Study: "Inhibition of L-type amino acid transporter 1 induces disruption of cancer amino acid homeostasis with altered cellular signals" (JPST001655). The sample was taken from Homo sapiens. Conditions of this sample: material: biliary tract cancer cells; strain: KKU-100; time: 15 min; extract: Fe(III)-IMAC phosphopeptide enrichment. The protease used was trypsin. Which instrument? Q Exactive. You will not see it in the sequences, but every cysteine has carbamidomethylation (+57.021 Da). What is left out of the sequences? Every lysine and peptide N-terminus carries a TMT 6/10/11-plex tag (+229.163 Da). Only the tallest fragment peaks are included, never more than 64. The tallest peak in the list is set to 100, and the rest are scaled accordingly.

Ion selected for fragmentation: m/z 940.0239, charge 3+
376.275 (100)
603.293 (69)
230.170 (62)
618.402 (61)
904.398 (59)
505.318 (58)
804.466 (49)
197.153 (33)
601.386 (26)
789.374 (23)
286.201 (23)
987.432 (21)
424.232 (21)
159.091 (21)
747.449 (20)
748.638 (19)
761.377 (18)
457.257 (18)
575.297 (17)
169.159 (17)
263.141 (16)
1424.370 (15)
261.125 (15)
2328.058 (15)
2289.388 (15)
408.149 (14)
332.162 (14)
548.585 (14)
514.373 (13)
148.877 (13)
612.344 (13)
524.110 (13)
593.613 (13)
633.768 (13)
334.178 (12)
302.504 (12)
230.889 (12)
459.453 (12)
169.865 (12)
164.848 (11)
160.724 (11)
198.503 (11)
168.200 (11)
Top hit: DSGNWDT(ph)S(ph)GS(ph)ELS(ph)EGELEK
Chance of being right: 85%
Other contenders: none
Formula: C99[13C]8H170N24[15N]2O54P4 | Precursor mass error: -0.6 ppm | Explained intensity: 56% | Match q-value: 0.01 | From protein: Pre-mRNA-processing factor 40 homolog A (PRPF40A, O75400) | Protein positions: 926-944 | Observed mass: 2817.050 Da | Residues whose order the peaks leave open: D1-N4, T7-E14
Labelled peaks: 159.091 [imm. W], 230.170 [cleaved tag], 376.275 [y1], 505.318 [y2], 575.297 [a4], 603.293 [b4], 618.402 [y3], 747.449 [y4], 761.377 [a5], 789.374 [b5], 804.466 [y5], 904.398 [b6], 987.432 [b7-H3PO4]